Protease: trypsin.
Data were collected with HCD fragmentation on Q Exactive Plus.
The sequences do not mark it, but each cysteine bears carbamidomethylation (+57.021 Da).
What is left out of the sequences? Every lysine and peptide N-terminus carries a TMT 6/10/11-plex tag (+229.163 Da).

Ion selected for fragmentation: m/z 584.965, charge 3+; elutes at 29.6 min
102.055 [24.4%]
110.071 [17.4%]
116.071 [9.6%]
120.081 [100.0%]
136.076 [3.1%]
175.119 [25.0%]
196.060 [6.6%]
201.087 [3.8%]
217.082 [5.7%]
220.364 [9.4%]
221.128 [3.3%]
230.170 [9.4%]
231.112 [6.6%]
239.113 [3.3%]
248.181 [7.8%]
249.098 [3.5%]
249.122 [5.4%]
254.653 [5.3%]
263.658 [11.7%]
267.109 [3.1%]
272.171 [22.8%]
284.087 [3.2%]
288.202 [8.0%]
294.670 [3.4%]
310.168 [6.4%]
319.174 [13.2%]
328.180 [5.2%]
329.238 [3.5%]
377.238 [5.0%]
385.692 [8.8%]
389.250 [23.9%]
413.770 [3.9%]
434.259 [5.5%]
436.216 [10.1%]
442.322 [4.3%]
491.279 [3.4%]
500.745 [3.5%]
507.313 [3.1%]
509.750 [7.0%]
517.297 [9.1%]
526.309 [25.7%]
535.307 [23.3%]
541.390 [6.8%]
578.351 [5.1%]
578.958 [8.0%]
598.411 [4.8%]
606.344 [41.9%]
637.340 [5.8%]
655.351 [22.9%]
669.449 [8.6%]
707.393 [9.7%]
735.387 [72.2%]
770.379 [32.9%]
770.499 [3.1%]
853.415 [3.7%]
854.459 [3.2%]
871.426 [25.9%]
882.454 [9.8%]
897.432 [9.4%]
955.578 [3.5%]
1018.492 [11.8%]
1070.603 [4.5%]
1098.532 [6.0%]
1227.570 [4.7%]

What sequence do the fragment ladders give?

The precursor, m/z 584.965 with charge state 3+, has neutral mass 1751.873 Da.

y-ion ladder, read starting at the C-terminus, from H2O plus a proton (19.018):
y1 175.119: +156.101 = R
y2 288.202: +113.083 = L/I
y3 389.250: +101.048 = T
y4 526.309: +137.059 = H
y5 655.351: +129.042 = E
y6 770.379: +115.028 = D
y7 871.426: +101.047 = T
y8 1018.492: +147.066 = F
Step from the last y ion to MH+: 734.39 = a gap that this step does not resolve

Reading the b ions from the N-terminus, with a proton (1.007) as the start:
b1 377.238: +376.231 = F with the terminal +229.16
b2 434.259: +57.021 = G
b3 535.307: +101.048 = T
b4 606.344: +71.037 = A
b5 735.387: +129.043 = E
b6 882.454: +147.067 = F
b8 1098.532: +216.078 = a gap that fits D + T, or E + S (order open)
b9 1227.570: +129.038 = E

Peptide: FGTAEFTDEHTIR | calculated mass: 1751.868 Da. These steps cannot tell L from I.

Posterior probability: 0.99
Matched peaks:
| m/z | ion |
|---|---|
| 102.055 | immonium E |
| 110.071 | immonium H |
| 120.081 | immonium F |
| 175.119 | y1 |
| 201.087 | int AE |
| 217.082 | int TD |
| 221.128 | int FT-28 |
| 230.170 | whole tag |
| 231.112 | int FT-18 |
| 239.113 | int HT |
| 249.098 | int EH-18 |
| 249.122 | int FT |
| 254.653 | y4-18^2 |
| 263.658 | y4^2 |
| 267.109 | int EH |
| 288.202 | y2 |
| 319.174 | y5-18^2 |
| 328.180 | y5^2 |
| 377.238 | b1 |
| 385.692 | y6^2 |
| 389.250 | y3 |
| 434.259 | b2 |
| 436.216 | y7^2 |
| 500.745 | y8-18^2 |
| 507.313 | a3 |
| 509.750 | y8^2 |
| 517.297 | b3-18 |
| 526.309 | y4 |
| 535.307 | b3 |
| 578.351 | a4 |
| 578.958 | precursor-18^3 |
| 606.344 | b4 |
| 637.340 | y5-18 |
| 655.351 | y5 |
| 707.393 | a5 |
| 735.387 | b5 |
| 770.379 | y6 |
| 853.415 | y7-18 |
| 854.459 | a6 |
| 871.426 | y7 |
| 882.454 | b6 |
| 1018.492 | y8 |
| 1098.532 | b8 |
| 1227.570 | b9 |